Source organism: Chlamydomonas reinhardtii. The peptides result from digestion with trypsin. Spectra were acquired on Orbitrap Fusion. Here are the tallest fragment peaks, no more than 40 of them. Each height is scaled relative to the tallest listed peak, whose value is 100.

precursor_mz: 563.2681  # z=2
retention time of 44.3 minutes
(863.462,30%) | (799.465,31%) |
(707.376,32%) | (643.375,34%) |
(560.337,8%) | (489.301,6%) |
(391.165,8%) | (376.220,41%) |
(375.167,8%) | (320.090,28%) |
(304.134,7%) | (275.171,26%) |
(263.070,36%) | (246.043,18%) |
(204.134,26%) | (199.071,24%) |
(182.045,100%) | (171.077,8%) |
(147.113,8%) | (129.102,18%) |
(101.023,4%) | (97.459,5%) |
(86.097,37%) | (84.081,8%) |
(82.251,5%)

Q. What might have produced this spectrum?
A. {"DM(ox)GVM(ox)AITAGK": "very high"}

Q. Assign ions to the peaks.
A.
- 376.22: y4
- 86.10: immonium L/I
- 263.07: b2
- 643.38: y7-64
- 707.38: y7
- 799.47: y9-64
- 863.46: y9
- 320.09: b3
- 275.17: y3
- 204.13: y2
- 199.07: b2-64
- 129.10: y1-18
- 375.17: GVM(ox)A internal
- 147.11: y1
- 560.34: y6
- 84.08: immonium K-17
- 304.13: M(ox)GV internal
- 489.30: y5

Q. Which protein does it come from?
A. acetylornithine transaminase (ARG9, A8J933), residues 416 to 426.

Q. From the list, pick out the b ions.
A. b2 and b3.